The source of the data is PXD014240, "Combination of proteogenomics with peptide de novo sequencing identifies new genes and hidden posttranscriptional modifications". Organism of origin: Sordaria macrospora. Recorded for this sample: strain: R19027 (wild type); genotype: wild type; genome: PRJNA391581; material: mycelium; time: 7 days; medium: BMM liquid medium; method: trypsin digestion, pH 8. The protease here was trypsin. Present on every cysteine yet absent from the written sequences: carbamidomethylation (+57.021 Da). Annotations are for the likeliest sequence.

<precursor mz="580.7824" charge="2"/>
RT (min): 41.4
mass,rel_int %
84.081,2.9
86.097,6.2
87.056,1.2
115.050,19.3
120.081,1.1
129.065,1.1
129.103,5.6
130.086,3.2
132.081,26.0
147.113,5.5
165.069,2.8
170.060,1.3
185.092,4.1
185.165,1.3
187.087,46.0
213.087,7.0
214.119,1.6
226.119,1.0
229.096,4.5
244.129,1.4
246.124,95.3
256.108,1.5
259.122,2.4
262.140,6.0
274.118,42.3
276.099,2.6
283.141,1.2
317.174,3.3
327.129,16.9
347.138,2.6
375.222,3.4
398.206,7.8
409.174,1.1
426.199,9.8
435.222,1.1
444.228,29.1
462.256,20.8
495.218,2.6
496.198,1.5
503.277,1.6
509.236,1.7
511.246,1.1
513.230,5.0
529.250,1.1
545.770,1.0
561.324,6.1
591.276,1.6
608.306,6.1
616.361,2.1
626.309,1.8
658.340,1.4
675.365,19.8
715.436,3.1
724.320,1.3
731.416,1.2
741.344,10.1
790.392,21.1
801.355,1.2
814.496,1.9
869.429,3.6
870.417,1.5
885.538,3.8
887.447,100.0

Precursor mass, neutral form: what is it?
1159.550 Da; that is (m/z − 1.00728) times 2.

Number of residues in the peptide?
Length: 10 residues.

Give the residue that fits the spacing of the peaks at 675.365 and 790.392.
Delta = 115.027; match: aspartate (D) (residue mass 115.027).

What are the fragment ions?
imm K-NH3	84.081
imm L/I	86.097
imm N	87.056
y1-H2O	129.103
y1-NH3	130.086
y1	147.113
PD-CO internal	185.092
PD internal	213.087
NV internal	214.119
y2-H2O	244.129
a2	246.124
b2-H2O	256.108
y2	262.140
b2	274.118
PDN internal	327.129
y3	375.222
PDNV internal	426.199
y8-H2O^2	435.222
y8^2	444.228
y4	462.256
PDNVS internal	513.230
y5	561.324
y6-NH3	658.340
y6	675.365
y7	790.392
y8-H2O	869.429
y8-NH3	870.417
y8	887.447

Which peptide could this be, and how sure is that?
1. SWPDNVSLDK (99%)

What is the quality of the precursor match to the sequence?
The calculated m/z equals 580.7828; accordingly, the error equals -0.6 ppm.